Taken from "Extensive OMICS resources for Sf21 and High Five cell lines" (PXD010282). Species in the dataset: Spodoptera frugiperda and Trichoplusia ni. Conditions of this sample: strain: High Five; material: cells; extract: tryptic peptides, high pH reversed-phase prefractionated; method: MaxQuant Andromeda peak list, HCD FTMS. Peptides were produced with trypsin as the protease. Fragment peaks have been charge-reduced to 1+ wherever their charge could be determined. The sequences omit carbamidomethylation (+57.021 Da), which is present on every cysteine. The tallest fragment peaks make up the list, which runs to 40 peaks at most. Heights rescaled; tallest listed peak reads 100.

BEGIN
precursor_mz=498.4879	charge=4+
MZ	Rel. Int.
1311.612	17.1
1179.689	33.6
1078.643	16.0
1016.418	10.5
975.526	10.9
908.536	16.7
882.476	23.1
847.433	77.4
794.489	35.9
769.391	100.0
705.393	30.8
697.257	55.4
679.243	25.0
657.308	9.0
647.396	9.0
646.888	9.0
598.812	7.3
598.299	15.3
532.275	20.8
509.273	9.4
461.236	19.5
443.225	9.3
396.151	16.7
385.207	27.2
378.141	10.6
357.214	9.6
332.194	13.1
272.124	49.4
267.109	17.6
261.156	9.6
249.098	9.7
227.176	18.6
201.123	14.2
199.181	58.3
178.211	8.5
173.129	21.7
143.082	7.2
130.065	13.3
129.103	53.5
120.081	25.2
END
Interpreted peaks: 261.16: y2 +NK; 332.19: y3 +A; 461.24: y4 +E; 532.28: y5 +A; 847.43: y8 +PAF; 975.53: y9 +K; 267.11: b2 +EH; 396.15: b3 +E; 697.26: b5 +WD; 1016.42: b8 +VGY; 129.10: y1-H2O; 443.23: y4-H2O; 249.10: b2-H2O; 378.14: b3-H2O; 679.24: b5-H2O; 272.12: internal DVG; 120.08: F immonium
Putative peptide: EHEWDVGYKPAFAEANK [0.99]
Mass error: +0.2 ppm; Backbone bonds with an ion: 9 of 16; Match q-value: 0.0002; Residues whose order the peaks leave open: E1-H2, W4-D5, V6-Y8, P10-F12, N16-K17